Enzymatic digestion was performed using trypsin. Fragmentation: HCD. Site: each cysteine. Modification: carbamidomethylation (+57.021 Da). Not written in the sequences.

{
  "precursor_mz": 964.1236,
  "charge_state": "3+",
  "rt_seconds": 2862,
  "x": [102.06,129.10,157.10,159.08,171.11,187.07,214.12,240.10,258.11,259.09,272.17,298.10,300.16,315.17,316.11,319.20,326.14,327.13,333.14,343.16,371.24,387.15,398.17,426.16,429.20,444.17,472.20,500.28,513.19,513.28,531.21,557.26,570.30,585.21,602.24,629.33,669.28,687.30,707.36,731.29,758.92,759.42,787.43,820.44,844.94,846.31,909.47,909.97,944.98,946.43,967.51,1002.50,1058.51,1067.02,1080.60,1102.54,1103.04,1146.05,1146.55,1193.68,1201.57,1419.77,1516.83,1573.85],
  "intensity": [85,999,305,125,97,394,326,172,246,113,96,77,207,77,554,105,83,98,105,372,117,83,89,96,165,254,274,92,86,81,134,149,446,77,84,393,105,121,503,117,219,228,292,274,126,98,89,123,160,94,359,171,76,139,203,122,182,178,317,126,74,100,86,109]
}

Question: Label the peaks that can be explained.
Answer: 319.20 = y3 | 513.28 = y5 | 570.30 = y6 | 707.36 = y7 | 820.44 = y8 | 967.51 = y9 | 1080.60 = y10 | 1193.68 = y11 | 1419.77 = y13 | 1516.83 = y14 | 758.92 = y14^2+ | 1573.85 = y15 | 787.43 = y15^2+ | 844.94 = y16^2+ | 909.47 = y17^2+ | 944.98 = y18^2+ | 1002.50 = y19^2+ | 1067.02 = y20^2+ | 1102.54 = y21^2+ | 1146.05 = y22^2+ | 157.10 = b1 | 214.12 = b2 | 343.16 = b3 | 472.20 = b4 | 687.30 = b6 | 1058.51 = y20-NH3^2+ | 1201.57 = y23-NH3^2+ | 669.28 = b6-H2O | 129.10 = a1 | 315.17 = a3 | 159.08 = int. SA | 187.07 = int. GE | 240.10 = int. EQ-H2O | 258.11 = int. EQ | 259.09 = int. EE | 298.10 = int. GEE-H2O | 316.11 = int. GEE | 387.15 = int. EEQ | 444.17 = int. GEEQ | 102.06 = imm E | 759.42 = y14^2+ M+1 | 909.97 = y17^2+ M+1 | 1103.04 = y21^2+ M+1 | 1146.55 = y22^2+ M+1

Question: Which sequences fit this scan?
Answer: [Carbamyl]-IGEEQSAEDAEDGPPELLFIHGGHTAK, 0.99